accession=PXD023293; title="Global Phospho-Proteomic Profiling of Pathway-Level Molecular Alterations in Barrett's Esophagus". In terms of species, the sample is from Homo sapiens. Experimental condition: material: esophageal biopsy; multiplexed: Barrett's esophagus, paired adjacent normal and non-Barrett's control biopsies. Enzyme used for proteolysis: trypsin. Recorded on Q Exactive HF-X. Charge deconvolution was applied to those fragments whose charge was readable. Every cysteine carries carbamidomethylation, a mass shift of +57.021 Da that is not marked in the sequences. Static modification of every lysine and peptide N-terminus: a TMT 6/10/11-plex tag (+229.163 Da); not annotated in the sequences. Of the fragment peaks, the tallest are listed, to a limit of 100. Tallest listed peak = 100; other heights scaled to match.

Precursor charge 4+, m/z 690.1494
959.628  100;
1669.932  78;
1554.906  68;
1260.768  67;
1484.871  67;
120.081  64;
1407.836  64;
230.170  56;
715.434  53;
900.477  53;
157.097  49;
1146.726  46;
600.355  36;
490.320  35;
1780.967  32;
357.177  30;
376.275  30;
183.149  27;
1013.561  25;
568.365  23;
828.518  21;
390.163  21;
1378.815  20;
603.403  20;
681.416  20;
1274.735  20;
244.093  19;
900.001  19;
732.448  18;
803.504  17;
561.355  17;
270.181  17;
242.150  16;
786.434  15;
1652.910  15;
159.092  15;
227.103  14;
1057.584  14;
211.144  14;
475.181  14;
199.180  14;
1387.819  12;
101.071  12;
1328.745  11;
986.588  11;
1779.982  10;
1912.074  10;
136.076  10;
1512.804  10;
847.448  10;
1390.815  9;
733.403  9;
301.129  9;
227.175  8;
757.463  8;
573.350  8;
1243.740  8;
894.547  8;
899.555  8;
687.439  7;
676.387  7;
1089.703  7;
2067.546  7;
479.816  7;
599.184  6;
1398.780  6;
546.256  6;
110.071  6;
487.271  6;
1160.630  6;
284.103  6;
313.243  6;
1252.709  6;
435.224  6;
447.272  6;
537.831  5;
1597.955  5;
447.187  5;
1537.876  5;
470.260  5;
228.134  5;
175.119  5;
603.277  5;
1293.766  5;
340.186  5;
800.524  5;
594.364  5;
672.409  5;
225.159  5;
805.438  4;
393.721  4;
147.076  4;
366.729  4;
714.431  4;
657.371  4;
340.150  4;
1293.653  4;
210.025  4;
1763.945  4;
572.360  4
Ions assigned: {"376.28": "y1 +K", "959.63": "y4 +PEK", "537.83": "y5++ +D", "573.35": "y6++ +A", "1274.74": "y7 +E", "1387.82": "y8 +L", "1484.87": "y9 +P", "1597.96": "y10 +L", "986.59": "y13++ +NLF", "487.27": "b3 +AEG", "600.36": "b4 +L", "786.43": "b5 +W", "900.48": "b6 +N", "1013.56": "b7 +L", "1160.63": "b8 +F", "572.36": "a4", "340.19": "int(PLE)", "120.08": "immonium F", "159.09": "immonium W", "230.17": "intact tag"}
Best hit: AEGLWNLFLPLEADPEKK
Confidence: 0.99
PTMs: only the fixed ones
Formula: C121[13C]12H208N25[15N]3O34
Monoisotopic mass: 2756.5721 Da
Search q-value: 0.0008
Protein's organism: Homo sapiens
Order not fixed by the main ion series: A1-G3, P15-K17